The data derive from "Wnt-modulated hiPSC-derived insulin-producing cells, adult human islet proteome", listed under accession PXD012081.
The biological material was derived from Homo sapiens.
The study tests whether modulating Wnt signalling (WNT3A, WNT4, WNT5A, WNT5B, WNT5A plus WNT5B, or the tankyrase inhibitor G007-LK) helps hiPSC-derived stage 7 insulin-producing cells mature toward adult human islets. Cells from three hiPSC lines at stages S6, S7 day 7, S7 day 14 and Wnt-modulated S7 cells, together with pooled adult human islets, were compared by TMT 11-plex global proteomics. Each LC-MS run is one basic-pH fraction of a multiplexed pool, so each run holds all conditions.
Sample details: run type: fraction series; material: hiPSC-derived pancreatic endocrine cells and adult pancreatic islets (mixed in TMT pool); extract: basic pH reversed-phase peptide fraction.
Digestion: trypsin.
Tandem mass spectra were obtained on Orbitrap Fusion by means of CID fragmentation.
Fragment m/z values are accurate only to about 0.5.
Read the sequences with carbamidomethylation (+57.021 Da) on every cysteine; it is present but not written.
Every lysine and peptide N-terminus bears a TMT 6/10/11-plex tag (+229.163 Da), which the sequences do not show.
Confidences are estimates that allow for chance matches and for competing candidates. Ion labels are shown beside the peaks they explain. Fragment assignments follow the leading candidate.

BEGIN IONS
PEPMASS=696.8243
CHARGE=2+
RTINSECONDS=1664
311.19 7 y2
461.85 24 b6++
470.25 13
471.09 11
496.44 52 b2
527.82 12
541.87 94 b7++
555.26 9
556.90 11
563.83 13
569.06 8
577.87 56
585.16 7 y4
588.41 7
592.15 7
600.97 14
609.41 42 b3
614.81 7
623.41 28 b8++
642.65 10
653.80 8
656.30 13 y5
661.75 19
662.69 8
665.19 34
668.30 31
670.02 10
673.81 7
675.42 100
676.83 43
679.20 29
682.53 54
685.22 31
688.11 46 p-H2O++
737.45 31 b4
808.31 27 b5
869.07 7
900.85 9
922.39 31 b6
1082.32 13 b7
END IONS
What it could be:
  HELQANCYE (confidence 99%)
Monoisotopic mass: 1391.6343 Da | Precursor error: -0.1 ppm | Share of listed intensity explained: 42% | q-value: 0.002 | Protein: Cofilin-1 (CFL1, P23528) | Residues: 133-141 | Protein's organism: Homo sapiens